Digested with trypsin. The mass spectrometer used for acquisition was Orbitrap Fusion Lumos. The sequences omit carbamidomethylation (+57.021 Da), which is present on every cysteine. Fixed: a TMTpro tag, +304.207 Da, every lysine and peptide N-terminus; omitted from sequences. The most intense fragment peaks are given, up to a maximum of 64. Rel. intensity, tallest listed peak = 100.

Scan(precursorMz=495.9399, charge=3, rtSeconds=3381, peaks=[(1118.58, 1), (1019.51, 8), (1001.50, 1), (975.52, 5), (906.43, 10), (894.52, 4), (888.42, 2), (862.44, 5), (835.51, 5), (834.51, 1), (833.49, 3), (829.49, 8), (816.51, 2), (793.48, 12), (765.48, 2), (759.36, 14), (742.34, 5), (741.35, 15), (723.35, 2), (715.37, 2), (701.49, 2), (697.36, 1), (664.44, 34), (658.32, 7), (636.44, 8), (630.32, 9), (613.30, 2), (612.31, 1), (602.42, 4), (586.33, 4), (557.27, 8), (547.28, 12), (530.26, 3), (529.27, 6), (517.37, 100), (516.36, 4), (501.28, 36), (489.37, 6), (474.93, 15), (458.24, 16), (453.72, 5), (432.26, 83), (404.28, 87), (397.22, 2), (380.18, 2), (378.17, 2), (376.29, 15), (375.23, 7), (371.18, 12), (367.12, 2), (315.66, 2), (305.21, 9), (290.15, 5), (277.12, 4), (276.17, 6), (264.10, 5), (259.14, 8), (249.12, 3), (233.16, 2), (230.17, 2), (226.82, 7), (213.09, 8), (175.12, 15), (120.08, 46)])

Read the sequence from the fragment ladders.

The precursor sits at m/z 495.9399 with charge 3+, so the neutral mass is 1484.798 Da.

y ladder, read from the C-terminal end, beginning with water plus a proton (19.018):
y1 175.12: +156.10 = R
y2 276.17: +101.05 = T
y3 375.23: +99.06 = V
y4 432.26: +57.03 = G
Intact peptide (MH+) less the final y ion: 1053.55 = an unassigned stretch

b series | from N-terminus | start H+ (1.007):
b1 404.28: +403.27 = V with the terminal +304.21
b2 517.37: +113.09 = L/I
b3 664.44: +147.07 = F
b4 793.48: +129.04 = E

Between the cleavages of b 793.48 and y 432.26, by the precursor mass: 261.07 = possibly C(+57.02) + T, or M(+15.99) + N

Result: VLFE[gap 261.07]GVTR, incomplete where a mass is shown. L is written for L/I.

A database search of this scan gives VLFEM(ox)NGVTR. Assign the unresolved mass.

261.07 = M(ox)N (calculated 261.078)
Calculated mass 1484.798 Da; observed 1484.798 Da.

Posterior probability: 99%
What each peak is: [(120.08, "imm(F)"), (175.12, "y1"), (249.12, "internal FE-CO"), (259.14, "y2-NH3"), (276.17, "y2"), (277.12, "internal FE"), (305.21, "intact tag"), (375.23, "y3"), (376.29, "a1"), (404.28, "b1"), (432.26, "y4"), (489.37, "a2"), (517.37, "b2"), (529.27, "y5-NH3"), (636.44, "a3"), (664.44, "b3"), (765.48, "a4"), (793.48, "b4")]